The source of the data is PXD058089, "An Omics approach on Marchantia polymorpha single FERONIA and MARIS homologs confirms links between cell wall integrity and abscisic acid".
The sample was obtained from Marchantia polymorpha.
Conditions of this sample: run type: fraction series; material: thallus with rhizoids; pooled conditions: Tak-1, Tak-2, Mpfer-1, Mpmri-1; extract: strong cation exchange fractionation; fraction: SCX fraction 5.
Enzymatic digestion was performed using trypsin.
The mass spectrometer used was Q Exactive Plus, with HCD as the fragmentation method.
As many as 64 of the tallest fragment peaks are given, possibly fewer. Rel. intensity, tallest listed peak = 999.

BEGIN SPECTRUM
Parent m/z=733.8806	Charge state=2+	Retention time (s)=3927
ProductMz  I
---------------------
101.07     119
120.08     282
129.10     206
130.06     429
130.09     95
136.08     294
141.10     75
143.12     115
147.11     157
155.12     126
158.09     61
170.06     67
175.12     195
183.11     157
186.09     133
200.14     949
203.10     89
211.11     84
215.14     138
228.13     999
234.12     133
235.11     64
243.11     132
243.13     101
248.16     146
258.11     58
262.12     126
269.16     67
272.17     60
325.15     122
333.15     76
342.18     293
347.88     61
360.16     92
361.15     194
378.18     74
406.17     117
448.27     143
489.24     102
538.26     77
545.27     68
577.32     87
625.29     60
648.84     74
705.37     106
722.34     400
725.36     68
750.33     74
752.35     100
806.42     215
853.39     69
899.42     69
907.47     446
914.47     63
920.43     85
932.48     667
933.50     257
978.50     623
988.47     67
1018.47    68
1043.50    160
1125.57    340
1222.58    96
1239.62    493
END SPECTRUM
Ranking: {"NLNFATTQESLTK": 0.99}
Theoretical neutral mass: 1465.7413 Da | From protein: RRM domain-containing protein (AXG93_3825s1190, A0A176W8B6) | Position in protein: 668-680 | Organism: Marchantia polymorpha | Order not shown by the fragments: N1-L2, S10-L11
Labelled peaks:
mz,ion
101.07,Imm-Q
120.08,Imm-F
129.10,y1-H2O
130.09,y1-NH3
147.11,y1
200.14,a2
203.10,int(TT)
211.11,b2-NH3
215.14,int(LT)
228.13,b2
234.12,int(NF-CO)
248.16,y2
258.11,int(QE)
262.12,int(NF)
325.15,b3-NH3
333.15,int(NFA)
342.18,b3
448.27,y4
489.24,b4
577.32,y5
705.37,y6
725.36,precursor-NH3²⁺
806.42,y7
907.47,y8
978.50,y9
1125.57,y10
1222.58,y11-NH3
1239.62,y11